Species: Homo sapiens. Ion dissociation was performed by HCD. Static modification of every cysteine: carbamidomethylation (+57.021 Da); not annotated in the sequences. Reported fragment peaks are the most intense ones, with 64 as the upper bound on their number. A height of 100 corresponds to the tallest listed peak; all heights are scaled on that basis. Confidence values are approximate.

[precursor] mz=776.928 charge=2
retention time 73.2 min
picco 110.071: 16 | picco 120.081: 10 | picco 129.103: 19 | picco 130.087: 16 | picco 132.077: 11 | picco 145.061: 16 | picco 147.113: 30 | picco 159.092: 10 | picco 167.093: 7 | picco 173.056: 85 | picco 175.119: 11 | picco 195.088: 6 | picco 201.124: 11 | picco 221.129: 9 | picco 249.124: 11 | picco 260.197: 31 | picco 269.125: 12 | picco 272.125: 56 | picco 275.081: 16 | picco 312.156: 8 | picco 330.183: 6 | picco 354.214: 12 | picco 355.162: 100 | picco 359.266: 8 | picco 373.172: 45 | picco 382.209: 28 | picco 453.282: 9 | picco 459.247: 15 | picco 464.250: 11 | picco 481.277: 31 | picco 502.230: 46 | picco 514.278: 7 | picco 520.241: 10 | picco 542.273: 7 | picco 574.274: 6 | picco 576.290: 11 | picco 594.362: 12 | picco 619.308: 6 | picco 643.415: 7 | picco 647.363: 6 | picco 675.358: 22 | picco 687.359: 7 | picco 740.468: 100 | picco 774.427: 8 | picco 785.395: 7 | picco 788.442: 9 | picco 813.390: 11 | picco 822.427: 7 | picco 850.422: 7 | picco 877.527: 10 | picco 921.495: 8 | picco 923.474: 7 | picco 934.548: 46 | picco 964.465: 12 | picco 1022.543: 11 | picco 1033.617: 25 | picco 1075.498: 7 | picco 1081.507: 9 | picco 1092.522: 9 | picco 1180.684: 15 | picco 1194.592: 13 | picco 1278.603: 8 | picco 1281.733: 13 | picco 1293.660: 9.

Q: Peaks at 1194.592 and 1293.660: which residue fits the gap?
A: Spacing 99.068 -> valine (V), residue mass 99.068.

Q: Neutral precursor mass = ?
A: A neutral mass of 1551.841 Da follows from (m/z − 1.00728) × 2.

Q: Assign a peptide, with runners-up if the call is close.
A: (carb)-EVTFVGHPGNLVIK (99%)

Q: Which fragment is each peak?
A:
ion	m/z
y7	740.468
b3-H2O	355.162
b1	173.056
b2	272.125
b4-H2O	502.230
y9	934.548
b3	373.172
internal-PGNLV	481.277
y2	260.197
y1	147.113
internal-PGNL	382.209
y10	1033.617
y1-H2O	129.103
a1	145.061
y1-NH3	130.087
imm H	110.071
y11	1180.684
y12	1281.733
b11	1194.592
internal-PGNLVI	594.362
internal-PGN	269.125
internal-VT	201.124
internal-TF	249.124
b7	813.390
imm F	120.081
b4	520.241
y8	877.527
internal-TF-CO	221.129
b12	1293.660
b10	1081.507
y3	359.266
a7	785.395
y6	643.415
internal-GH-CO	167.093
internal-GH	195.088
b5	619.308

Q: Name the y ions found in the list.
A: y1, y2, y3, y6, y7, y8, y9, y10, y11 and y12.